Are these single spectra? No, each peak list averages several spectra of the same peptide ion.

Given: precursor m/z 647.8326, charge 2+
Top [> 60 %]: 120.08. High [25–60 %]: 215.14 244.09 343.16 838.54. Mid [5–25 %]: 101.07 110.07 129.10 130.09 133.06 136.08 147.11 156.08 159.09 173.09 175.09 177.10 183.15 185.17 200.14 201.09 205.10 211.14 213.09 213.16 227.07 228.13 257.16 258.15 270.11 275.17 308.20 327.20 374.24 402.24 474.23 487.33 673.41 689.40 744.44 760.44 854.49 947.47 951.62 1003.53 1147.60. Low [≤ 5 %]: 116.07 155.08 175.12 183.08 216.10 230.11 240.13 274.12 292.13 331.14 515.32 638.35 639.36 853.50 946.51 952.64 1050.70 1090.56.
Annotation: 147.11 -> y1 +K, 275.17 -> y2 +Q, 374.24 -> y3 +V, 487.33 -> y4 +L, 673.41 -> y5 +W, 744.44 -> y6 +A, 946.51 -> y7 +W[+15.9949], 1090.56 -> y9 +SG, 1147.60 -> y10 +G, 205.10 -> b2 +FG, 292.13 -> b3 +S, 129.10 -> y1-18, 130.09 -> y1-17, 257.16 -> y2-18, 258.15 -> y2-17, 274.12 -> b3-18, 331.14 -> b4-18, 177.10 -> a2, 101.07 -> immonium Q, 120.08 -> immonium F, 159.09 -> immonium W
Proposed peptides:
  FGSGW[+15.9949]AWLVQK (prob. 50%)
  FGSGWAW[+15.9949]LVQK (prob. 50%)
Too few site-determining ions to place the modification firmly.

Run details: This one is from Escherichia coli. These are HCD spectra.